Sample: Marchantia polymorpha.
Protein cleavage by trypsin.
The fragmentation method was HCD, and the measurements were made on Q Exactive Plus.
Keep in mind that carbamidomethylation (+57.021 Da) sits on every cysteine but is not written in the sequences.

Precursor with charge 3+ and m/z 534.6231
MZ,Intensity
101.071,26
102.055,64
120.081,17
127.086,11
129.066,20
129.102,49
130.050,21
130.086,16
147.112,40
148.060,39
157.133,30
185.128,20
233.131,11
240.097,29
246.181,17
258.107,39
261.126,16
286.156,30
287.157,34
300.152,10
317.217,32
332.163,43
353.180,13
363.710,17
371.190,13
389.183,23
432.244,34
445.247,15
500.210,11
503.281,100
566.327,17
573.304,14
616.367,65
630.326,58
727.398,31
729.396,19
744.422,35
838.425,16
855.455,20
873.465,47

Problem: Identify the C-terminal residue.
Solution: Lysine (K).

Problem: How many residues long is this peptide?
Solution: Number of residues: 15.

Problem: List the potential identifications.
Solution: ALM[Oxidation]LQGVEQLADAVK, confident

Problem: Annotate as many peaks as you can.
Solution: imm. Q = 101.071, imm. E = 102.055, y1-H2O = 129.102, y1-NH3 = 130.086, y1 = 147.112, a2 = 157.133, b2 = 185.128, LM[Oxidation]-CO internal = 233.131, EQ-H2O internal = 240.097, y2 = 246.181, EQ internal = 258.107, LM[Oxidation] internal = 261.126, LAD internal = 300.152, y3 = 317.217, b3 = 332.163, EQL-H2O internal = 353.180, y7-H2O++ = 363.710, EQL internal = 371.190, M[Oxidation]LQ internal = 389.183, y4 = 432.244, b4 = 445.247, y5 = 503.281, b6-CH4SO = 566.327, b5 = 573.304, y6 = 616.367, b6 = 630.326, y7-NH3 = 727.398, b7 = 729.396, y7 = 744.422, y8-H2O = 855.455, y8 = 873.465

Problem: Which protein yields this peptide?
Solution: Uncharacterized protein (AXG93_2619s1100, A0A176VMT4), residues 47 to 61 (shared; other genes: 1).

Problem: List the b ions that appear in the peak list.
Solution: b2, b3, b4, b5, b6 and b7.

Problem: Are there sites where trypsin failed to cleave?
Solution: Zero.

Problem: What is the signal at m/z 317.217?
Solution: The annotation at m/z 317.217 is y3, which stands for the last 3 residues (AVK), charge 1+.